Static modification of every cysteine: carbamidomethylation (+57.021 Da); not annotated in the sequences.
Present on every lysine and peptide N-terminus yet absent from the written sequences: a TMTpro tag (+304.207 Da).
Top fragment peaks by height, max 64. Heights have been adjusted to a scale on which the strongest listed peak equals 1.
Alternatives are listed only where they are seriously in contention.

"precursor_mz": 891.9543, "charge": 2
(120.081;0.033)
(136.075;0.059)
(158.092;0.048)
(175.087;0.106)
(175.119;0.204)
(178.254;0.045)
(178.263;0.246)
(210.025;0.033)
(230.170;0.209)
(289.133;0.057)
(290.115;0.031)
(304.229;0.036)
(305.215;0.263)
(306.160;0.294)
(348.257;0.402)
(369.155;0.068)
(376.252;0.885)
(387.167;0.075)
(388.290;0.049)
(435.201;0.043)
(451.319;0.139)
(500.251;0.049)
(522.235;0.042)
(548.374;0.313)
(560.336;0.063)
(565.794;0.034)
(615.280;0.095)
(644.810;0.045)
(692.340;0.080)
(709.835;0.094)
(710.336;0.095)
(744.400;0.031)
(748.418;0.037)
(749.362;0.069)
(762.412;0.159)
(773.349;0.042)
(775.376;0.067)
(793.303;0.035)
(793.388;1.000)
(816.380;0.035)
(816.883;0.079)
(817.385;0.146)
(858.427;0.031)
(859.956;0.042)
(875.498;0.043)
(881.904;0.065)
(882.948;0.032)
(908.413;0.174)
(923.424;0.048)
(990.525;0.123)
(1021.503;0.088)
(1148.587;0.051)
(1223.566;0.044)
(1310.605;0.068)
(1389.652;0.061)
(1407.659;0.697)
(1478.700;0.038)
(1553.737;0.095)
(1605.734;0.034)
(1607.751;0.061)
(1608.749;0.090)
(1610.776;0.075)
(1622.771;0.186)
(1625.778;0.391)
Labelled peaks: 175.119 = y1 | 306.160 = y2 | 435.201 = y3 | 522.235 = y4 | 692.340 = y6 | 793.388 = y7 | 908.413 = y8 | 1021.503 = y9 | 1223.566 = y10 | 1310.605 = y11 | 1407.659 = y12 | 376.252 = b1 | 560.336 = b3 | 762.412 = b4 | 875.498 = b5 | 990.525 = b6 | 1148.587 = b8 | 158.092 = y1-NH3 | 289.133 = y2-NH3 | 775.376 = y7-H2O | 1389.652 = y12-H2O | 744.400 = b4-H2O | 348.257 = a1 | 882.948 = parent-H2O++ | 290.115 = SW(+15.99) internal | 369.155 = PSW(+15.99)-H2O internal | 387.167 = PSW(+15.99) internal | 500.251 = PSW(+15.99)I internal | 615.280 = PSW(+15.99)ID internal | 305.215 = whole tag
Best hit: APSW(+15.99)IDTGLSEMR
Match confidence: very likely, 90%
Elemental formula: C71[13C]7H124N18[15N]2O25S | Precursor mass error: -0.1 ppm | Matched intensity: 63% | Protein: Alpha-crystallin B chain (Cryab, P23927) | Residues: 57-69 | Order not shown by the fragments: none

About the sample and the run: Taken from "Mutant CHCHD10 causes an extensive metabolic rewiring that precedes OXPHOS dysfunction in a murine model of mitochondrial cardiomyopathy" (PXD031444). This sample is of Mus musculus origin. Recorded for this sample: material: heart. Proteolysis was carried out with trypsin. Mass spectrometer: Orbitrap Fusion Lumos. Fragmentation method: HCD.